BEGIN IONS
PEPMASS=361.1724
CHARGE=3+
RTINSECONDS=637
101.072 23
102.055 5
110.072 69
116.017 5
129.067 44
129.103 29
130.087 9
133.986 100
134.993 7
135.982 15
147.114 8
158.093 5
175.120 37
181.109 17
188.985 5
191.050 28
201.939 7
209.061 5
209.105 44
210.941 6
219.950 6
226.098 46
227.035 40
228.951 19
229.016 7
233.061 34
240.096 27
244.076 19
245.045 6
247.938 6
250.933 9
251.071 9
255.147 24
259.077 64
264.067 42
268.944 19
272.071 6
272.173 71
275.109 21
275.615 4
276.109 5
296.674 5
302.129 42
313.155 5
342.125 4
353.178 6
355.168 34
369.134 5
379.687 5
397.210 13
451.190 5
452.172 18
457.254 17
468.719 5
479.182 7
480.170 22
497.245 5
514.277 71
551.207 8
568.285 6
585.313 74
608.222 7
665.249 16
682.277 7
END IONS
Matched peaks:
  175.120 y1 +R
  272.173 y2 +P
  457.254 y4 +GQ
  514.277 y5 +G
  585.313 y6 +A
  397.210 y8 2+ +AH
  682.277 b7
  158.093 y1-NH3
  255.147 y2-NH3
  497.245 y5-NH3
  568.285 y6-NH3
  353.178 y7-NH3 2+
  272.071 b2-NH3
  342.125 b3-H2O
  479.182 b4-H2O
  480.170 b4-NH3
  240.096 b4-H2O 2+
  551.207 b5-NH3
  275.615 b5-H2O 2+
  276.109 b5-NH3 2+
  665.249 b7-NH3
  101.072 a1
  355.168 precursor-H2O 3+
  129.067 internal AG
  181.109 internal AH-CO
  209.105 internal AH
  369.134 internal C[+57.0215]AH
  110.072 Imm-H
Ranked matches:
- QC[+57.0215]AHAGGQPR - 99%
Modified residues: carbamidomethylation on C2 | Formula: C42H68N18O14S | Calculated mass: 1080.4883 Da | Mass error: +6.5 ppm | Source protein: Mucin-5B (MUC5B, Q9HC84) | Measured neutral mass: 1080.495 Da | Order taken from the database: Q1-C2, A3-H4

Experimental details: Sample: Homo sapiens. Conditions of this sample: material: colorectal tissue, microdissected cells (FFPE); clinical group: adenoma. Digestion protease: trypsin. Fragmentation by HCD.